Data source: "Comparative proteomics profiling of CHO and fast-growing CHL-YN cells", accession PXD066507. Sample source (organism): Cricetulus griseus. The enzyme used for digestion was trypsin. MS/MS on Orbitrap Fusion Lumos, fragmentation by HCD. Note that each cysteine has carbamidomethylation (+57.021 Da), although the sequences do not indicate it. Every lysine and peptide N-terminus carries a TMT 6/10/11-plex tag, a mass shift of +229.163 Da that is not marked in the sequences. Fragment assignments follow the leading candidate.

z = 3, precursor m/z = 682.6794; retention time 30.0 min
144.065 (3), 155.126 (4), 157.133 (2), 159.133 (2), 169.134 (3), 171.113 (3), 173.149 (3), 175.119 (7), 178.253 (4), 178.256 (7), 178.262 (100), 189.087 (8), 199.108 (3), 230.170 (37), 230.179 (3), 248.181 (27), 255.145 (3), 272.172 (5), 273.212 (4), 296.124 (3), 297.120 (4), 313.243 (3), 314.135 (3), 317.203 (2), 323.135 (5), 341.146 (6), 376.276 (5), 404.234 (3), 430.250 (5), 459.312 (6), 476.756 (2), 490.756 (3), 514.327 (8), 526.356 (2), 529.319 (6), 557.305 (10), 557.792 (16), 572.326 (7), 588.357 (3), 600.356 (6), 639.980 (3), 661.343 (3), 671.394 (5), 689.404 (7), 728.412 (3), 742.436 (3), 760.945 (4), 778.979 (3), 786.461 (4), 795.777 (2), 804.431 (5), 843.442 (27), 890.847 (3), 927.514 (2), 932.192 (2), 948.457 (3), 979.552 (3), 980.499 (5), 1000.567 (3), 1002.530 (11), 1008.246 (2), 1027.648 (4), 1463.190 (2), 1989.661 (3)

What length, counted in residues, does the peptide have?
Residues: 15.

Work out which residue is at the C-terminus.
Lysine (K).

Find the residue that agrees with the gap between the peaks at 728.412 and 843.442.
Gap 115.030: aspartate (D), residue mass 115.027.

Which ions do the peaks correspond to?
230.170 (intact tag) | 273.212 (a1) | 376.276 (y1) | 430.250 (b2) | 459.312 (y2-CH4SO) | 490.756 (b8++) | 529.319 (b3) | 588.357 (y3-CH4SO) | 600.356 (b4) | 661.343 (precursor-CH4SO+++) | 671.394 (b5) | 689.404 (y4-CH4SO) | 728.412 (b6) | 804.431 (y5-CH4SO) | 843.442 (b7) | 980.499 (b8) | 1002.530 (y7-CH4SO)

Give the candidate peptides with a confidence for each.
#1 AEVAAGDHPTDTEM[+15.9949]K	99%

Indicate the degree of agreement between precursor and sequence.
+1.1 ppm, based on a calculated m/z of 682.6786.